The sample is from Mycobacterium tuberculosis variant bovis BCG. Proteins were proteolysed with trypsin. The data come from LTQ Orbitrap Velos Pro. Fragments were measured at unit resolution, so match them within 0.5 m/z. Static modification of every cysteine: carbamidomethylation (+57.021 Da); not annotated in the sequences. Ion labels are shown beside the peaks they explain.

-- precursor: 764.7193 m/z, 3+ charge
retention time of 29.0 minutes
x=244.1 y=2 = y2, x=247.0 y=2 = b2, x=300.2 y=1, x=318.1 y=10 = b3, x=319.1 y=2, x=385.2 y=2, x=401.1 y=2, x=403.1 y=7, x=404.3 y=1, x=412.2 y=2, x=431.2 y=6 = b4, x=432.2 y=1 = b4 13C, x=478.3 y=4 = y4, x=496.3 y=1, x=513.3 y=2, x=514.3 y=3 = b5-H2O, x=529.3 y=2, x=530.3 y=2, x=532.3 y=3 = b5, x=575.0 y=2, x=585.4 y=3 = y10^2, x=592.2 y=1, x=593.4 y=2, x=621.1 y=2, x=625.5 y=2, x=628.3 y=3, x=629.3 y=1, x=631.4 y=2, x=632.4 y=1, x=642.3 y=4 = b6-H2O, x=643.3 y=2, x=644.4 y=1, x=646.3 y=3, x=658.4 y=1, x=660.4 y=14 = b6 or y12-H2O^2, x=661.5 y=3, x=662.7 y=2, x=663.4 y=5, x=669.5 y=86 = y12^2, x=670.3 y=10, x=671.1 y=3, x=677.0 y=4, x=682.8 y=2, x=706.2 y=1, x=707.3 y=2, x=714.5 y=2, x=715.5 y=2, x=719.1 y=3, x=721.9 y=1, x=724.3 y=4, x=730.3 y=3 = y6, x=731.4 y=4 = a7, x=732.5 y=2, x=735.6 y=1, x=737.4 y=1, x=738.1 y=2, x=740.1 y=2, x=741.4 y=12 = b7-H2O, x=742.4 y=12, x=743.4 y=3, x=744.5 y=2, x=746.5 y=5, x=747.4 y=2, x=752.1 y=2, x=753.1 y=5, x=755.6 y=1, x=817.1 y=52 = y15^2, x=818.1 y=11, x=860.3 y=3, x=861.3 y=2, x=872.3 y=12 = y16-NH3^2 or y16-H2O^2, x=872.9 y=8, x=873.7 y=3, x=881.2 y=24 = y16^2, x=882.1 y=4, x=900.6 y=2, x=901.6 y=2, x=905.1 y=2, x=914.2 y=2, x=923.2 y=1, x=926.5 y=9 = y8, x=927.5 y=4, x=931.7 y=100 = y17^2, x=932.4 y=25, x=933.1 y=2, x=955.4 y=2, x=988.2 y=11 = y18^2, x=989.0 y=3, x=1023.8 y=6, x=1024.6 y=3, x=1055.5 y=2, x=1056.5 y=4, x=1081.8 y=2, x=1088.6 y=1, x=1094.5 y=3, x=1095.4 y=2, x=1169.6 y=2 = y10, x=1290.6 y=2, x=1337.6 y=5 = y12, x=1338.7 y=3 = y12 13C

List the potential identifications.
MDAITQVPVPANEPVHDYAPK, 99%

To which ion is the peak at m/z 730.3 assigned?
mz=730.3; ion=y6; description=the last 6 residues (HDYAPK), charge 1+

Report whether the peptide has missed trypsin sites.
Count: 0.